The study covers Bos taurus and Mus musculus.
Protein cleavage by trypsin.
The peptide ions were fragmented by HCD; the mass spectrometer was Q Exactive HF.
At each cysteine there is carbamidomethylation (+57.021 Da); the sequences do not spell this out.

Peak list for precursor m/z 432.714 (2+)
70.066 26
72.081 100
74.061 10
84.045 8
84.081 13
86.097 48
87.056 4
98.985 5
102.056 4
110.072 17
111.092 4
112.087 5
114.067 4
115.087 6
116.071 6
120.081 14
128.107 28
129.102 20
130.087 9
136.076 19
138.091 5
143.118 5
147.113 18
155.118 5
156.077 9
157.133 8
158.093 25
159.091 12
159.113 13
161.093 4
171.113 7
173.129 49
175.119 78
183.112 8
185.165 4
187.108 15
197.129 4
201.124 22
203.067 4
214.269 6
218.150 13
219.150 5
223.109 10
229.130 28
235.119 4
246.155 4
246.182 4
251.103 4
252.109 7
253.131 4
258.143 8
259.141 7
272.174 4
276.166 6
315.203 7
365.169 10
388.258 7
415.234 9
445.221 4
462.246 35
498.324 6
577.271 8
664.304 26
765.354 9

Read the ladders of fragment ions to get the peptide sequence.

At charge 2+, a precursor m/z of 432.714 gives a neutral mass of 863.413 Da.

The y series is read from the C-terminus and starts from water plus a proton (19.018):
y1 175.119: +156.101 = R
y2 276.166: +101.047 = T
y3 462.246: +186.080 = W
y4 577.271: +115.025 = D
y5 664.304: +87.033 = S
y6 765.354: +101.050 = T
Remainder from the last y ion to MH+: 99.07 = V

Peptide matched to the spectrum: VTSDWTR, computed mass 863.414 Da.

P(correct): 99%
Assignments: Imm-V at 72.081, Imm-T at 74.061, Imm-R-NH3 at 112.087, y1-NH3 at 158.093, Imm-W at 159.091, a2 at 173.129, y1 at 175.119, b2-H2O at 183.112, b2 at 201.124, internal-SD at 203.067, y2-NH3 at 259.141, y2 at 276.166, y3-NH3 at 445.221, y3 at 462.246, y4 at 577.271, y5 at 664.304, y6 at 765.354